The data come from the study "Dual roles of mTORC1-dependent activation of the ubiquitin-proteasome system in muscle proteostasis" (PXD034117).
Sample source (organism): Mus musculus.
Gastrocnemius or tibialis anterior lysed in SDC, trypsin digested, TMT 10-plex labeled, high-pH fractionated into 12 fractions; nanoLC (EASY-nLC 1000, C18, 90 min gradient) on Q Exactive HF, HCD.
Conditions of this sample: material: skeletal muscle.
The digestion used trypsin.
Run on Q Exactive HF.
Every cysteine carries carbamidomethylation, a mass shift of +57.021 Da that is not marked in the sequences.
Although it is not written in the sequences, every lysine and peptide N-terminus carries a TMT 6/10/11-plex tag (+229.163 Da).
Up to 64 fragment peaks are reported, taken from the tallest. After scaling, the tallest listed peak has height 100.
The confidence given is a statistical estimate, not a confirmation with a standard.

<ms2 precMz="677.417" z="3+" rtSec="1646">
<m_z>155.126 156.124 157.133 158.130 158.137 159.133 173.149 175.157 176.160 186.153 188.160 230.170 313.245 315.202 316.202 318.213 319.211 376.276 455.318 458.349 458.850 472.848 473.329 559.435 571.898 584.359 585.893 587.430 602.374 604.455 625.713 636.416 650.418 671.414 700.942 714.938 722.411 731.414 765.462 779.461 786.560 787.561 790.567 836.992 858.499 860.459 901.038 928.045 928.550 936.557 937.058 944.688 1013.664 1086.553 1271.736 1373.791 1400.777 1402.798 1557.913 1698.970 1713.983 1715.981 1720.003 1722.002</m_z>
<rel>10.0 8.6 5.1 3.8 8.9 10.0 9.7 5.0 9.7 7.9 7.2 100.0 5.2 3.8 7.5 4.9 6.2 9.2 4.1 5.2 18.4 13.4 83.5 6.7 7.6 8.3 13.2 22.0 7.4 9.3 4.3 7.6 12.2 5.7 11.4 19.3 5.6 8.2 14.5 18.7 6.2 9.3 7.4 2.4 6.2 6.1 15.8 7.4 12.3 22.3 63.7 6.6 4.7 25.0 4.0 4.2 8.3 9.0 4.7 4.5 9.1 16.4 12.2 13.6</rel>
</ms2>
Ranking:
#1 KKPEEEEPK, almost certain, 99%
Molecular formula: C80[13C]16H160N16[15N]4O26
Theoretical neutral mass: 2029.2231 Da
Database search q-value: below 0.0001
Species: Mus musculus
Peak identities: 376.276 is y1, 473.329 is y2, 602.374 is y3, 731.414 is y4, 860.459 is y5, 1086.553 is y7, 722.411 is y8(2+), 587.430 is b1, 944.688 is b2, 472.848 is b2(2+), 585.893 is b4(2+), 650.418 is b5(2+), 714.938 is b6(2+), 1557.913 is b7, 779.461 is b7(2+), 455.318 is y2-H2O, 584.359 is y3-H2O, 559.435 is a1, 671.414 is precursor-H2O(3+), 230.170 is cleaved tag